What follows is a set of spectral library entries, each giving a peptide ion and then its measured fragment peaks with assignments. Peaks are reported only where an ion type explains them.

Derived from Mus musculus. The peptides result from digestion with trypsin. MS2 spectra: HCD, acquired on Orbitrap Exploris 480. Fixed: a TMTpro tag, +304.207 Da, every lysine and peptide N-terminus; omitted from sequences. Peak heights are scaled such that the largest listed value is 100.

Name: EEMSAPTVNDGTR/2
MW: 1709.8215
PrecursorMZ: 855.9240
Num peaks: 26
175.120 17 y1
305.216 5 tag ion
316.164 5 y3-NH3
333.190 100 y3
434.260 13 b1
448.220 4 y4
545.234 6 y5-NH3
562.261 4 y5
563.303 8 b2
666.351 3 a3
694.346 9 b3
781.380 14 b4
824.421 6 a5
834.405 8 b5-H2O
842.412 3 y8-NH3
846.918 6 precursor-H2O++
847.406 4 precursor-NH3++
852.414 22 b5
859.433 20 y8
930.472 6 y9
1017.504 11 y10
1050.517 6 b7
1148.545 14 y11
1259.587 4 y12-H2O
1277.592 11 y12
1378.664 7 b10
Match confidence: 99%

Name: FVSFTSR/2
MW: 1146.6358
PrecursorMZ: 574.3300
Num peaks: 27
120.082 79 immonium F
157.109 7 y1-H2O
158.093 42 y1-NH3
175.120 100 y1
245.126 30 y2-NH3
262.153 23 y2
305.216 16 tag ion
318.147 10 internal SFT-H2O
336.157 8 internal SFT
346.175 23 y3-NH3
363.201 9 y3
424.291 10 a1
452.286 43 b1
493.244 8 y4-NH3
510.270 12 y4
551.355 42 b2
565.323 10 precursor-H2O++
580.275 7 y5-NH3
597.302 21 y5
610.394 7 a3
620.378 30 b3-H2O
638.388 64 b3
696.371 21 y6
757.461 15 a4
767.447 13 b4-H2O
785.458 32 b4
886.506 13 b5
Match confidence: 99%